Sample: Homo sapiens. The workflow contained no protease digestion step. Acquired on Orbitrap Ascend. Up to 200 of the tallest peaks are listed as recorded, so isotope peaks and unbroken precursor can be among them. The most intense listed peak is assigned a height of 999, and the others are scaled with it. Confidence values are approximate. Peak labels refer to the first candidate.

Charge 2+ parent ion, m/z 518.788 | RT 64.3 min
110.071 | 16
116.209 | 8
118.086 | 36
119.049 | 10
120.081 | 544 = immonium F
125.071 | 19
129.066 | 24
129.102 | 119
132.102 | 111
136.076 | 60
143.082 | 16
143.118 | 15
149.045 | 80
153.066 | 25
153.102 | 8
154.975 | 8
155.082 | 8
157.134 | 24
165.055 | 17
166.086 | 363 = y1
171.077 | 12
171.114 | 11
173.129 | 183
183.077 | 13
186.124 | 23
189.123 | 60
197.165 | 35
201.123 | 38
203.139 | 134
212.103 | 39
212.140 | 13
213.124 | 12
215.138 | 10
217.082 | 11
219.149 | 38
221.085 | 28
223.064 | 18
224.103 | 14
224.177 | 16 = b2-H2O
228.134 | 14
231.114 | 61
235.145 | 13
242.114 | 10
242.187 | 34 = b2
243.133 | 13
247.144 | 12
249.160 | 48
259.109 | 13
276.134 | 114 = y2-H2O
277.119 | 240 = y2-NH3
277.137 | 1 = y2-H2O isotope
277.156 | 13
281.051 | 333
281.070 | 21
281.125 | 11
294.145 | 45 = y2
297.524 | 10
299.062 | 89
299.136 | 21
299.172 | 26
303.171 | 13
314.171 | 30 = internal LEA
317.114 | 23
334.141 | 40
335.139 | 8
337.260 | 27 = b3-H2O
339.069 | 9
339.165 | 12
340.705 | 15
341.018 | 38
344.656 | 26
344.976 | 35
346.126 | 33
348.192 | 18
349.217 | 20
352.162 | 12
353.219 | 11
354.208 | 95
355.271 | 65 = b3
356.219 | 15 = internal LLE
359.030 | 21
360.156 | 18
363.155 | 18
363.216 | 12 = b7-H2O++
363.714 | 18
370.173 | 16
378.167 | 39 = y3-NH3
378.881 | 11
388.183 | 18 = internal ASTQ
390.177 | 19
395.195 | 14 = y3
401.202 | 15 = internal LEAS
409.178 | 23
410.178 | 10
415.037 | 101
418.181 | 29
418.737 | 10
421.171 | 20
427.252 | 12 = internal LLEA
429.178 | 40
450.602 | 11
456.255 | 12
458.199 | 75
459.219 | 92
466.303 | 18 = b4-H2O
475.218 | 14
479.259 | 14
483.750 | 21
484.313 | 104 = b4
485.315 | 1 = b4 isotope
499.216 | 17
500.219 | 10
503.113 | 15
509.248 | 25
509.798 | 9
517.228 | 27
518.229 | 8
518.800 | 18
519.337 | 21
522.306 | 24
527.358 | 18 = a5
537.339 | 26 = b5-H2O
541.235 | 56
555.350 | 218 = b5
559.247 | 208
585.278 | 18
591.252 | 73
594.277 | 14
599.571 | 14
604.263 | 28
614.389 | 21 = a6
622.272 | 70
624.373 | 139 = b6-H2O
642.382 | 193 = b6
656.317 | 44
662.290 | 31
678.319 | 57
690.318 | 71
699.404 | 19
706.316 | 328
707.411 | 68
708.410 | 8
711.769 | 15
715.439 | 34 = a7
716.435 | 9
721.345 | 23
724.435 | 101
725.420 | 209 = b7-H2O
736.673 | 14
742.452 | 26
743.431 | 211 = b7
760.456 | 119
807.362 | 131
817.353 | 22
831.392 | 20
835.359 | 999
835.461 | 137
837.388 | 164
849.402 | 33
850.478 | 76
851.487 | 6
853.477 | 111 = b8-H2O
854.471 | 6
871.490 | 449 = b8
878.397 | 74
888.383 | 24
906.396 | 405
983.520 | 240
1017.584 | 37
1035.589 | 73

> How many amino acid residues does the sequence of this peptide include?
It has 9 residues.

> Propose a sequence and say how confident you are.
1) KLLEASTQF (prob. 99%)
Apparently also in the isolation window: RADDTFEAL, charge 2, m/z 519.25; its peaks: y1 132.102, y2 203.139, b4 458.199, b5 559.247, b6 706.316, b7 835.359, b8 906.396